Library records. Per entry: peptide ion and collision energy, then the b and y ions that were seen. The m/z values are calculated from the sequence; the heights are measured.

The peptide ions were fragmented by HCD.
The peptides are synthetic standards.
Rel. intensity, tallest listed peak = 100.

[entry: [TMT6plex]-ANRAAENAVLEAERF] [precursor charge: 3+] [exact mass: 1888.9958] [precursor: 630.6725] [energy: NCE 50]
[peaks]
166.086 : 13 [y(1)]
226.119 : 11 [y(3)^2]
286.179 : 23 [b(3)^2]
301.207 : 38 [b(1)]
321.698 : 5 [b(4)^2]
322.187 : 30 [y(2)]
415.250 : 25 [b(2)]
421.738 : 39 [b(6)^2]
478.759 : 100 [b(7)^2]
514.278 : 74 [b(8)^2]
522.267 : 25 [y(4)]
563.812 : 32 [b(9)^2]
571.351 : 4 [b(3)]
620.354 : 6 [b(10)^2]
642.388 : 2 [b(4)]
651.310 : 10 [y(5)]
684.875 : 3 [b(11)^2]
713.426 : 2 [b(5)]
764.394 : 16 [y(6)]
863.462 : 4 [y(7)]
934.499 : 3 [y(8)]
956.511 : 8 [b(7)]
1027.548 : 11 [b(8)]
1048.542 : 3 [y(9)]
1126.617 : 5 [b(9)]
1248.622 : 2 [y(11)]
$$$$

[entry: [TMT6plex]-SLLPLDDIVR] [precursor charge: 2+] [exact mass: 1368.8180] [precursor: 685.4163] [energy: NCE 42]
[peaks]
175.119 : 66 [y(1)]
274.187 : 13 [y(2)]
317.202 : 54 [b(1)]
387.271 : 69 [y(3)]
430.286 : 86 [b(2)]
502.298 : 62 [y(4)]
543.370 : 100 [b(3)]
617.325 : 6 [y(5)]
640.423 : 3 [b(4)]
753.507 : 6 [b(5)]
827.462 : 39 [y(7)]
868.534 : 12 [b(6)]
940.546 : 12 [y(8)]
983.561 : 40 [b(7)]
1053.630 : 9 [y(9)]
1096.645 : 5 [b(8)]
$$$$

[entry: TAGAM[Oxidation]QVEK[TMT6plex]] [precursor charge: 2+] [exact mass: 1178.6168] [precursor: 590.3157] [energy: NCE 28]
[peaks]
173.092 : 7 [b(2)]
230.114 : 17 [b(3)]
301.151 : 14 [b(4)]
376.276 : 37 [y(1)]
440.244 : 15 [y(5)^2]
448.186 : 4 [b(5)]
504.273 : 3 [y(7)^2]
505.318 : 100 [y(2)]
539.792 : 2 [y(8)^2]
576.245 : 3 [b(6)]
604.387 : 59 [y(3)]
675.313 : 4 [b(7)]
732.445 : 45 [y(4)]
879.481 : 13 [y(5)]
950.518 : 2 [y(6)]
1007.539 : 5 [y(7)]
$$$$

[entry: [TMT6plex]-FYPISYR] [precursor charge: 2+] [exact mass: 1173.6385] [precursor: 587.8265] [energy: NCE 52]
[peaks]
175.119 : 51 [y(1)]
338.182 : 8 [y(2)]
377.239 : 100 [b(1)]
425.214 : 6 [y(3)]
538.298 : 3 [y(4)]
540.302 : 77 [b(2)]
635.351 : 7 [y(5)]
637.355 : 4 [b(3)]
750.439 : 2 [b(4)]
798.414 : 2 [y(6)]
$$$$

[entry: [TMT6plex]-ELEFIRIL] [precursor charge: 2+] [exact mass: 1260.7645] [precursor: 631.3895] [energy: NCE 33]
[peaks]
132.102 : 3 [y(1)]
245.186 : 10 [y(2)]
331.223 : 9 [y(5)^2]
359.213 : 28 [b(1)]
401.287 : 5 [y(3)]
472.297 : 11 [b(2)]
509.300 : 100 [b(6)^2]
514.371 : 4 [y(4)]
565.842 : 22 [b(7)^2]
601.339 : 40 [b(3)]
661.440 : 23 [y(5)]
748.408 : 38 [b(4)]
790.482 : 8 [y(6)]
861.492 : 11 [b(5)]
903.566 : 17 [y(7)]
$$$$

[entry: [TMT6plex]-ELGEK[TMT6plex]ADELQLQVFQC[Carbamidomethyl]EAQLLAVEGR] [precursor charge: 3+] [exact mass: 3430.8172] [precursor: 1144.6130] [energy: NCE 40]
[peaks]
175.119 : 13 [y(1)]
232.140 : 40 [y(2)]
359.213 : 32 [b(1)]
361.183 : 14 [y(3)]
460.251 : 13 [y(4)]
472.297 : 13 [b(2)]
508.313 : 8 [b(5)^2]
529.318 : 7 [b(3)]
531.289 : 25 [y(5)]
543.832 : 6 [b(6)^2]
601.345 : 85 [b(7)^2]
644.373 : 20 [y(6)]
658.361 : 14 [b(4)]
665.866 : 62 [b(8)^2]
722.408 : 41 [b(9)^2]
757.457 : 15 [y(7)]
786.438 : 100 [b(10)^2]
842.980 : 34 [b(11)^2]
885.515 : 12 [y(8)]
907.009 : 39 [b(12)^2]
956.552 : 35 [y(9)]
1015.619 : 6 [b(5)]
1030.077 : 2 [b(14)^2]
1085.595 : 15 [y(10)]
1094.107 : 2 [b(15)^2]
1173.592 : 4 [y(20)^2]
1201.683 : 16 [b(7)]
1245.626 : 25 [y(11)]
1330.725 : 12 [b(8)]
1373.684 : 14 [y(12)]
1387.739 : 1 [y(22)^2]
1443.810 : 7 [b(9)]
1520.753 : 24 [y(13)]
1571.868 : 7 [b(10)]
1619.821 : 11 [y(14)]
1684.952 : 3 [b(11)]
1747.880 : 5 [y(15)]
1813.011 : 2 [b(12)]
1860.964 : 3 [y(16)]
1989.022 : 1 [y(17)]
$$$$

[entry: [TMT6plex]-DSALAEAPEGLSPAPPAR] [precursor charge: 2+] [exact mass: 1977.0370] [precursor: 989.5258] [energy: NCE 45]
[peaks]
175.119 : 40 [y(1)]
246.156 : 2 [y(2)]
343.209 : 10 [y(3)]
345.197 : 72 [b(1)]
432.229 : 82 [b(2)]
440.262 : 45 [y(4)]
503.266 : 100 [b(3)]
511.299 : 4 [y(5)]
608.352 : 19 [y(6)]
616.350 : 71 [b(4)]
687.387 : 47 [b(5)]
695.383 : 6 [y(7)]
808.468 : 2 [y(8)]
816.430 : 44 [b(6)]
817.431 : 8 [y(17)^2]
865.489 : 15 [y(9)]
887.467 : 24 [b(7)]
994.532 : 2 [y(10)]
1091.584 : 9 [y(11)]
1162.621 : 8 [y(12)]
1170.584 : 1 [b(10)]
1291.664 : 2 [y(13)]
1362.701 : 2 [y(14)]
1475.785 : 1 [y(15)]
1633.854 : 1 [y(17)]
$$$$

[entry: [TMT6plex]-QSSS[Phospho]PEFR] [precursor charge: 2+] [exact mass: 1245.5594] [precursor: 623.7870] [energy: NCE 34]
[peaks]
175.119 : 72 [y(1)]
322.187 : 81 [y(2)]
358.229 : 14 [b(1)]
445.261 : 14 [b(2)]
548.283 : 100 [y(4)]
925.387 : 12 [b(6)]
$$$$

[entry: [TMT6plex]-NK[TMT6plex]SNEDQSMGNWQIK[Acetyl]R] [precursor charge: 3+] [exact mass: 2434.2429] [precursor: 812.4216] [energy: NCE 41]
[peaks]
175.119 : 62 [y(1)]
344.213 : 18 [b(1)]
345.224 : 15 [y(2)]
351.239 : 6 [b(2)^2]
394.755 : 7 [b(3)^2]
451.777 : 16 [b(4)^2]
458.309 : 13 [y(3)]
516.298 : 15 [b(5)^2]
573.811 : 100 [b(6)^2]
586.367 : 15 [y(4)]
637.841 : 20 [b(7)^2]
681.357 : 19 [b(8)^2]
746.877 : 6 [b(9)^2]
772.446 : 10 [y(5)]
775.388 : 8 [b(10)^2]
832.409 : 14 [b(11)^2]
886.489 : 6 [y(6)]
902.546 : 3 [b(4)]
925.449 : 4 [b(12)^2]
943.511 : 20 [y(7)]
1074.551 : 10 [y(8)]
1146.615 : 5 [b(6)]
1161.583 : 7 [y(9)]
1289.642 : 14 [y(10)]
1404.669 : 6 [y(11)]
$$$$

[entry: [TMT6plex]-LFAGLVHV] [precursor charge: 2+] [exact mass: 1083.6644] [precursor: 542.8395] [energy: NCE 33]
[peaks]
255.145 : 81 [y(2)]
343.254 : 6 [b(1)]
354.214 : 6 [y(3)]
484.300 : 32 [b(7)^2]
490.323 : 4 [b(2)]
524.319 : 1 [y(5)]
561.360 : 5 [b(3)]
618.381 : 22 [b(4)]
731.465 : 72 [b(5)]
742.425 : 1 [y(7)]
830.534 : 100 [b(6)]
$$$$

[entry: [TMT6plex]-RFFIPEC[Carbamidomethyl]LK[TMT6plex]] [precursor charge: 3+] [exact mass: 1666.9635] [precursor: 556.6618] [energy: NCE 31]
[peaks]
193.639 : 5 [b(1)^2]
267.173 : 4 [b(2)^2]
325.199 : 8 [y(3)^2]
340.708 : 30 [b(3)^2]
376.276 : 74 [y(1)]
397.250 : 58 [b(4)^2]
438.247 : 99 [y(5)^2]
445.776 : 24 [b(5)^2]
489.360 : 53 [y(2)]
510.297 : 76 [b(6)^2]
590.313 : 37 [b(7)^2]
646.855 : 10 [b(8)^2]
649.390 : 88 [y(3)]
680.408 : 19 [b(3)]
778.433 : 36 [y(4)]
793.492 : 56 [b(4)]
875.486 : 100 [y(5)]
1019.588 : 10 [b(6)]
$$$$

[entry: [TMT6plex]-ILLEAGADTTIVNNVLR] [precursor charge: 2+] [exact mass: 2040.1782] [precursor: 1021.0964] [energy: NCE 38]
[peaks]
175.119 : 34 [y(1)]
288.203 : 7 [y(2)]
343.254 : 100 [b(1)]
387.271 : 5 [y(3)]
456.338 : 85 [b(2)]
501.314 : 7 [y(4)]
569.422 : 40 [b(3)]
615.357 : 8 [y(5)]
698.465 : 48 [b(4)]
714.426 : 9 [y(6)]
769.502 : 19 [b(5)]
826.524 : 15 [b(6)]
827.510 : 9 [y(7)]
897.561 : 10 [b(7)]
928.557 : 8 [y(8)]
1029.605 : 60 [y(9)]
1113.635 : 5 [b(9)]
1144.632 : 8 [y(10)]
1214.683 : 8 [b(10)]
1215.669 : 9 [y(11)]
1272.691 : 23 [y(12)]
1327.767 : 3 [b(11)]
1343.728 : 33 [y(13)]
1426.835 : 2 [b(12)]
1472.770 : 21 [y(14)]
1585.854 : 21 [y(15)]
1654.921 : 3 [b(14)]
1698.938 : 23 [y(16)]
1867.074 : 3 [b(16)]
$$$$

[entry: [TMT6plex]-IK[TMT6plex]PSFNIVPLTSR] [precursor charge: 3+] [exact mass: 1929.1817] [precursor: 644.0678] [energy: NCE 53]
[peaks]
175.119 : 71 [y(1)]
262.151 : 21 [y(2)]
287.171 : 1 [y(5)^2]
343.254 : 66 [b(1)]
350.760 : 35 [b(2)^2]
363.199 : 21 [y(3)]
399.286 : 2 [b(3)^2]
442.802 : 35 [b(4)^2]
476.283 : 12 [y(4)]
516.336 : 20 [b(5)^2]
573.358 : 100 [b(6)^2]
629.900 : 2 [b(7)^2]
672.404 : 9 [y(6)]
700.512 : 16 [b(2)]
785.488 : 4 [y(7)]
884.597 : 3 [b(4)]
899.531 : 3 [y(8)]
1031.665 : 2 [b(5)]
1133.631 : 1 [y(10)]
1145.708 : 5 [b(6)]
1230.684 : 4 [y(11)]
$$$$